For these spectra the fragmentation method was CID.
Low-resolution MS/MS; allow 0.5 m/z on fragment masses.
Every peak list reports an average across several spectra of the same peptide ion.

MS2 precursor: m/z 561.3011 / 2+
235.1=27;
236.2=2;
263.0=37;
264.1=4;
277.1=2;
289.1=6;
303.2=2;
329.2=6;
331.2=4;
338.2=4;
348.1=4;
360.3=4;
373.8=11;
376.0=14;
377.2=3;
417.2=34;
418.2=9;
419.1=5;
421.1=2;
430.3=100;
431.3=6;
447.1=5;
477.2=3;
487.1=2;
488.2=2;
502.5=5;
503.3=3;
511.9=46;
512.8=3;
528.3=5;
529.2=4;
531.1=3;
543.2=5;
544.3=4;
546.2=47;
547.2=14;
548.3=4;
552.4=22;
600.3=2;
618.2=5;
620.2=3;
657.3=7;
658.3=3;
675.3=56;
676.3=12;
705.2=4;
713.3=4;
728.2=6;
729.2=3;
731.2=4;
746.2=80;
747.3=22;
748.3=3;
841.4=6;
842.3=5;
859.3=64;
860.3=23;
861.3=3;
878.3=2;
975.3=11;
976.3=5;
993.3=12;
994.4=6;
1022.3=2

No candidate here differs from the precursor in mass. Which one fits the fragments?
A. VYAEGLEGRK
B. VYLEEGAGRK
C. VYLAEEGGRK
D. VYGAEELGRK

Candidate C. Matched b and y fragment ions: 9 for A, 13 for B, 18 for C and 10 for D.

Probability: 0.99
Identified fragments: 303.2 = y2 +RK, 417.2 = y4 +GG, 546.2 = y5 +E, 675.3 = y6 +E, 746.2 = y7 +A, 373.8 = y7^2, 859.3 = y8 +L, 430.3 = y8^2, 1022.3 = y9 +Y, 511.9 = y9^2, 263.0 = b2 +VY, 376.0 = b3 +L, 447.1 = b4 +A, 705.2 = b6 +EE, 975.3 = b9 +GGR, 728.2 = y7-18, 841.4 = y8-18, 235.1 = a2, 348.1 = a3, 552.4 = parent-18^2, 418.2 = y4 M+1, 547.2 = y5 M+1, 676.3 = y6 M+1, 747.3 = y7 M+1, 860.3 = y8 M+1, 976.3 = b9 M+1